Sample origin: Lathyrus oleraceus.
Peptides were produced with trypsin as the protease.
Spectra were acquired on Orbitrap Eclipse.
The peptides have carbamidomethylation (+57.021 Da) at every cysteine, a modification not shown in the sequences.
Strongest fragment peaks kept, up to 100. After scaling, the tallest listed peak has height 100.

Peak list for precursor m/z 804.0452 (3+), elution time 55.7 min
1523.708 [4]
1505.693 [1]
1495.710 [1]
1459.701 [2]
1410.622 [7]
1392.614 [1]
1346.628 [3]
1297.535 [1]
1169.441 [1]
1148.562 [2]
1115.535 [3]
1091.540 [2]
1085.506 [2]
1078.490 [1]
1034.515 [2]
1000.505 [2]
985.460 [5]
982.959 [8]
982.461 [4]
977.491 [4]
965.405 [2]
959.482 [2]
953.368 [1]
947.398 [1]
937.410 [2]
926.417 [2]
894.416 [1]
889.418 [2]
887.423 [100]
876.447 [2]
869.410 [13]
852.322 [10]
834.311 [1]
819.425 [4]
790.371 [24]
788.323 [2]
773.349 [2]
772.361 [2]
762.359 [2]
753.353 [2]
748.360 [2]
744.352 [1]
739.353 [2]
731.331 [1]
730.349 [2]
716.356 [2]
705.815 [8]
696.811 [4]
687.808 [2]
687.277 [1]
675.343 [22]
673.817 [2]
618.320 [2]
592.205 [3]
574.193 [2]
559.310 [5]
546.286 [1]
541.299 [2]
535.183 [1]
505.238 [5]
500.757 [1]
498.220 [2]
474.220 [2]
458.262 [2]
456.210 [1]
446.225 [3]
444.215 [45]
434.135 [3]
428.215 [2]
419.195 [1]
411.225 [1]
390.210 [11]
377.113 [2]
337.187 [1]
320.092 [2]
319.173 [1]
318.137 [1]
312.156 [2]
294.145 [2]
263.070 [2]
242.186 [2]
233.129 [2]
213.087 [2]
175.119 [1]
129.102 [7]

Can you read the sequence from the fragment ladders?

For precursor m/z 804.0452 and charge 3+: neutral mass 2409.114 Da.

From the C-terminus, the y series, with water plus one proton (19.018) as its origin:
y1 175.119: +156.101 = R
y3 319.173: +144.054 = tentatively G + S, order unknown
y4 390.210: +71.037 = A
y5 505.238: +115.028 = D
y6 618.320: +113.082 = L/I
y7 675.343: +57.023 = G
y8 790.371: +115.028 = possibly D
y9 887.423: +97.052 = P
y10 1000.505: +113.082 = L/I
y11 1115.535: +115.030 = D
Whole peptide (MH+) minus the last y ion: 1294.59 = residues left unassigned

b series, N-terminal residue first, counted from a proton (1.007):
b2 242.186: +241.179 = tentatively K + L/I, order unknown
b4 458.262: +216.076 = tentatively D + T, or E + S, order unknown
b5 559.310: +101.048 = T
b7 819.425: +260.115 = tentatively L/I + M(+15.99), or P + Y, order unknown
b8 876.447: +57.022 = G
b9 977.491: +101.044 = T
b10 1034.515: +57.024 = G
b11 1091.540: +57.025 = G
b12 1148.562: +57.022 = G
b14 1410.622: +262.060 = tentatively D + M(+15.99), order unknown
b15 1523.708: +113.086 = L/I

Across the two ladders, b 1148.562 to the complement of y 1115.535: 147.03 = M(+15.99)

These singly charged ions give only part of the sequence: [241.179 Da][216.076 Da]T[260.115 Da]GTGGGM(+15.99)DLP[115.028 Da]GLDA[144.054 Da]R. L = Leu or Ile.

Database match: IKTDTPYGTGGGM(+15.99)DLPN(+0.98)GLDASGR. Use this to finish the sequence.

241.179 = IK (calculated 241.179)
216.076 = TD (calculated 216.075)
260.115 = PY (calculated 260.116)
115.028 = N(+0.98) (calculated 115.027)
144.054 = SG (calculated 144.053)
Its calculated mass is 2409.112 Da, and the precursor gives 2409.114.

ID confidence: 99%
Ions assigned: 887.42 y9, 444.22 y9^2, 790.37 y8, 675.34 y7, 869.41 y9-H2O, 390.21 y4, 705.82 b14^2, 1410.62 b14, 559.31 b5, 505.24 y5, 1523.71 b15, 977.49 b9, 819.43 b7, 696.81 b14-H2O^2, 1115.54 y11, 446.23 internal KTDT, 1346.63 b14-CH4SO, 242.19 b2, 876.45 b8, 541.30 b5-H2O, 1459.70 b15-CH4SO, 753.35 b15-H2O^2, 618.32 y6, 959.48 b9-H2O, 772.36 y8-H2O, 1148.56 b12, 320.09 internal GM(+15.99)D, 498.22 internal PN(+0.98)GLD, 458.26 b4, 926.42 y19^2, 1000.51 y10, 213.09 internal PN(+0.98), 1034.52 b10, 263.07 internal M(+15.99)D, 773.35 y8-NH3, 762.36 b15^2, 377.11 internal GGM(+15.99)D, 1091.54 b11, 319.17 y3, 1495.71 a15, 175.12 y1, 894.42 y19-CH4SO^2, 1392.61 b14-H2O, 1505.69 b15-H2O, 500.76 y10^2, 419.20 internal TPYG